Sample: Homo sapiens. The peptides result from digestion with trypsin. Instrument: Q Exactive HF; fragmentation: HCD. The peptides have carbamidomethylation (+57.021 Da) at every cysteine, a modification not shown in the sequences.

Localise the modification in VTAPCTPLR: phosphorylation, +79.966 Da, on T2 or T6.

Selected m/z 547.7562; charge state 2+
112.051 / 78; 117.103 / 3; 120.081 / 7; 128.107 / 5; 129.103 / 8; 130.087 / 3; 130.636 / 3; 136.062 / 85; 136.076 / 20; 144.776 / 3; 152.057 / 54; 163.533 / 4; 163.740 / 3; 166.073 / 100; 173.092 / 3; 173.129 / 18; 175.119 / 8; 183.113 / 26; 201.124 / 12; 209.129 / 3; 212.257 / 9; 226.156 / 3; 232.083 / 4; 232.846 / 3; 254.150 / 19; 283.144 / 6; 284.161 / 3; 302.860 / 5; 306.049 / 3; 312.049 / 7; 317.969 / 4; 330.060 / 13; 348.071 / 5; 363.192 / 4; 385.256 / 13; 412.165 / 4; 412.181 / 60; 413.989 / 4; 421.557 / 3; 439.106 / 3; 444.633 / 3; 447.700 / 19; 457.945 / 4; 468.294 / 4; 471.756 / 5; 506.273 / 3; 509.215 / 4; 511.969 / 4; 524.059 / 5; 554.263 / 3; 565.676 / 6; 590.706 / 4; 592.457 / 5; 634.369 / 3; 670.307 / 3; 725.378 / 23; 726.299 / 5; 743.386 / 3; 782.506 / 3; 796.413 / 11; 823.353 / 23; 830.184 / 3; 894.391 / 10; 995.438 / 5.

y6^2 at 412.181, y7^2 at 447.700 and y6 at 823.353 will fit T6 but will not fit T2. It sits on T6: VTAPCT(+79.97)PLR.

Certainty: 99%
Identified fragments: 412.18 is y6^2; 183.11 is b2-18; 725.38 is y6-98; 823.35 is y6; 447.70 is y7^2; 254.15 is b3-18; 173.13 is a2; 385.26 is y3; 201.12 is b2; 796.41 is y7-98; 894.39 is y7; 175.12 is y1; 995.44 is y8; 726.30 is y5; 468.29 is y4-98; 363.19 is y6-98^2; 439.11 is int. PCT(+79.97)